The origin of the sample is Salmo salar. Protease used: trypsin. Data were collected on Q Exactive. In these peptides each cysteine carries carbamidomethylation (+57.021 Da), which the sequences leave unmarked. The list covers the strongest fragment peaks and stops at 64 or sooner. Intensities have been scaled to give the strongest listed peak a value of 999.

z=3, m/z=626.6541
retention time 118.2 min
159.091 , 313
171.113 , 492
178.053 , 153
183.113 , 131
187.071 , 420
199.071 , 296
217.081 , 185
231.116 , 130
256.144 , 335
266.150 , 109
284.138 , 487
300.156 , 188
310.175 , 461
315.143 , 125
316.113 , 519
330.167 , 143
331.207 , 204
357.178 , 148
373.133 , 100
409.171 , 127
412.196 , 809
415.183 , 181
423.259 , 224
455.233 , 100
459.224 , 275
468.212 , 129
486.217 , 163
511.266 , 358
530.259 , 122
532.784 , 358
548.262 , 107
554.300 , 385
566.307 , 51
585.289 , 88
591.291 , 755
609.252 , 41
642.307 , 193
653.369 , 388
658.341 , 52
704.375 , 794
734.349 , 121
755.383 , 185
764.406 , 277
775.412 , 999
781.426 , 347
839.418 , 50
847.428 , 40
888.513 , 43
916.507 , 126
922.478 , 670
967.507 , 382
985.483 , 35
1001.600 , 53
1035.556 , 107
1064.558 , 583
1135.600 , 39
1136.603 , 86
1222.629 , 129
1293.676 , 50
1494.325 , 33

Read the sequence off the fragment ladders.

The precursor appears at m/z 626.6541 with charge 3+; its neutral mass is 1876.940 Da.

We read the y series from the C-terminus, starting from water plus a proton (19.018):
y2 310.175: +291.157 = possibly K + Y
y3 423.259: +113.084 = L/I
y4 554.300: +131.041 = M
y5 653.369: +99.069 = V
y6 781.426: +128.057 = Q
y7 967.507: +186.081 = W
y8 1064.558: +97.051 = P
y9 1135.600: +71.042 = A
y10 1222.629: +87.029 = S
y11 1293.676: +71.047 = A
Remaining mass between the last y ion and MH+: 584.27 = a gap that this step does not resolve

With a proton (1.007) as the starting point, the b ladder from the N-terminus reads:
b2 171.113: +170.106 = possibly A + V, or G + L/I
b ion 357.178: +186.065 = possibly W, or A + D, or E + G
b ion 486.217: +129.039 = E
b ion 585.289: +99.072 = V

Result: [gap 170.106][gap 186.065]EVASAPWQVML[gap 291.157], incomplete where a mass is shown. Each L may be isoleucine.

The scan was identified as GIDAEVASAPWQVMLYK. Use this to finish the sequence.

170.106 Da is GI, whose residues add up to 170.106.
186.065 Da is DA, whose residues add up to 186.064.
291.157 Da is YK, whose residues add up to 291.158.
Total: 1876.939 Da calculated, 1876.940 Da from the precursor.

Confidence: 99%
Peak identities:
internal-PWQ	412.196
y8	1064.558
internal-DAE	316.113
b2	171.113
y2	310.175
y5	653.369
y4	554.300
y7	967.507
y8(2+)	532.784
internal-PWQV	511.266
y6	781.426
immonium W	159.091
y6-NH3	764.406
y3	423.259
internal-PWQVM	642.307
internal-IDA	300.156
internal-DAEV	415.183
b5	486.217
b4	357.178
b5-H2O	468.212
y10	1222.629
b6	585.289
y11	1293.676
y9	1135.600